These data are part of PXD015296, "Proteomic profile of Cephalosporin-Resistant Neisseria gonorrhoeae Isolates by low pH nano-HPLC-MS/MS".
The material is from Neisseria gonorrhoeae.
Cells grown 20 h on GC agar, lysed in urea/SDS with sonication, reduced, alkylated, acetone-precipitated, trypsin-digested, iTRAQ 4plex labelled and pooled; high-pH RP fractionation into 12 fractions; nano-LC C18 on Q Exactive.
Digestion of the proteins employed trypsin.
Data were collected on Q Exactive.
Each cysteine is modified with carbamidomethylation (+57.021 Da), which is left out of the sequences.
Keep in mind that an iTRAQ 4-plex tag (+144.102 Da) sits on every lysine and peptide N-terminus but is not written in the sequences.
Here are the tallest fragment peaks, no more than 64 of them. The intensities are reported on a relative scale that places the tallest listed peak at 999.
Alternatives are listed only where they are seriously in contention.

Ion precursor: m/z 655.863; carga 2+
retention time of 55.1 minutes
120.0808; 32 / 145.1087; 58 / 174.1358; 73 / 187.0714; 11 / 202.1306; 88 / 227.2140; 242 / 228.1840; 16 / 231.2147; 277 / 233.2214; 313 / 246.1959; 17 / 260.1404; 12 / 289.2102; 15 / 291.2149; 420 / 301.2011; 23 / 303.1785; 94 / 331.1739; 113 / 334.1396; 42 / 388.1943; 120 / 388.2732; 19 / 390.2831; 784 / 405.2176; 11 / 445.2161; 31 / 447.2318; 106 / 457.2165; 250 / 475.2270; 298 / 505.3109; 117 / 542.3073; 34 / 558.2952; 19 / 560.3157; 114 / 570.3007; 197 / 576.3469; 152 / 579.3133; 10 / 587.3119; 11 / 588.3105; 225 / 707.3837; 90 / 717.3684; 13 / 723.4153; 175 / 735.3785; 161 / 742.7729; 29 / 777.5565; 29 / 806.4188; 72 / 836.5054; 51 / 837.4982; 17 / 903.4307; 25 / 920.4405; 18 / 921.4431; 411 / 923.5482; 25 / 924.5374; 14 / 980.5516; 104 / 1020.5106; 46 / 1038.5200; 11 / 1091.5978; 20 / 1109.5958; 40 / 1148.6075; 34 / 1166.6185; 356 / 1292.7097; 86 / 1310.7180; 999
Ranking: {"GEGSLFADVK": "firm, 99%"}
Modified residues: only the fixed ones
Elemental formula: C53[13C]6H95N13[15N]2O18
Cleavages seen: 9 of 9
Source protein: DNA-directed RNA polymerase subunit beta' (rpoC, Q5F5R6)
Residues: 524-533
Protein's organism: Neisseria gonorrhoeae
Neutral mass: 1309.711 Da
Order not shown by the fragments: none
Peak annotations:
120.0808; 32 "Imm-F" / 145.1087; 58 "cleaved tag" / 174.1358; 73 "a1" / 187.0714; 11 "int(EG)" / 202.1306; 88 "b1" / 227.2140; 242 "none" / 228.1840; 16 "none" / 231.2147; 277 "none" / 233.2214; 313 "none" / 246.1959; 17 "none" / 260.1404; 12 "none" / 289.2102; 15 "none" / 291.2149; 420 "y1" / 301.2011; 23 "none" / 303.1785; 94 "a2" / 331.1739; 113 "b2" / 334.1396; 42 "int(FAD)" / 388.1943; 120 "b3" / 388.2732; 19 "none" / 390.2831; 784 "y2" / 405.2176; 11 "none" / 445.2161; 31 "none" / 447.2318; 106 "a4" / 457.2165; 250 "b4-H2O" / 475.2270; 298 "b4" / 505.3109; 117 "y3" / 542.3073; 34 "none" / 558.2952; 19 "none" / 560.3157; 114 "a5" / 570.3007; 197 "b5-H2O" / 576.3469; 152 "y4" / 579.3133; 10 "none" / 587.3119; 11 "none" / 588.3105; 225 "b5" / 707.3837; 90 "a6" / 717.3684; 13 "b6-H2O" / 723.4153; 175 "y5" / 735.3785; 161 "b6" / 742.7729; 29 "none" / 777.5565; 29 "none" / 806.4188; 72 "b7" / 836.5054; 51 "y6" / 837.4982; 17 "none" / 903.4307; 25 "b8-H2O" / 920.4405; 18 "none" / 921.4431; 411 "b8" / 923.5482; 25 "none" / 924.5374; 14 "none" / 980.5516; 104 "y8" / 1020.5106; 46 "b9" / 1038.5200; 11 "none" / 1091.5978; 20 "none" / 1109.5958; 40 "y9" / 1148.6075; 34 "none" / 1166.6185; 356 "none" / 1292.7097; 86 "none" / 1310.7180; 999 "prec"